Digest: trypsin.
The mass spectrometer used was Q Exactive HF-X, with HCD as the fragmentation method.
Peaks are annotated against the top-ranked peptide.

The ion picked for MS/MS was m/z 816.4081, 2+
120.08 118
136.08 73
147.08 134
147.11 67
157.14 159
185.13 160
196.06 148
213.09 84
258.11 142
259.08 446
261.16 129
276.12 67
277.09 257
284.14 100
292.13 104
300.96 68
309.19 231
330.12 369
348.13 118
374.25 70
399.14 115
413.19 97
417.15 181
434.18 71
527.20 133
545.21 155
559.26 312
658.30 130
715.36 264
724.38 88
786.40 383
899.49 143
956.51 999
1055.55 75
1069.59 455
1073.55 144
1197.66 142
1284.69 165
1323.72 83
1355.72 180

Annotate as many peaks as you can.
y1 +Q 147.08, y2 +E 276.12, y4 +PW 559.26, y5 +R 715.36, y6 +A 786.40, y7 +L 899.49, y8 +G 956.51, y9 +L 1069.59, y10 +Q 1197.66, y11 +S 1284.69, y12 +A 1355.72, b2 +EM[Oxidation] 277.09, b3 +A 348.13, b10 1073.55, y2-H2O 258.11, b2-CH4SO 213.09, b2-H2O 259.08, b3-H2O 330.12, b4-H2O 417.15, b5-H2O 545.21, b6-H2O 658.30, b10-H2O 1055.55, int(LA-CO) 157.14, int(LA) 185.13, int(PW) 284.14, int(PWE) 413.19, int(M[Oxidation]ASQ) 434.18

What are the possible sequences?
  EM[Oxidation]ASQLGLARPWEQ | secure

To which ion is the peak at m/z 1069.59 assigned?
That's y9 at m/z 1069.59, in other words the last 9 residues (LGLARPWEQ), charge 1+.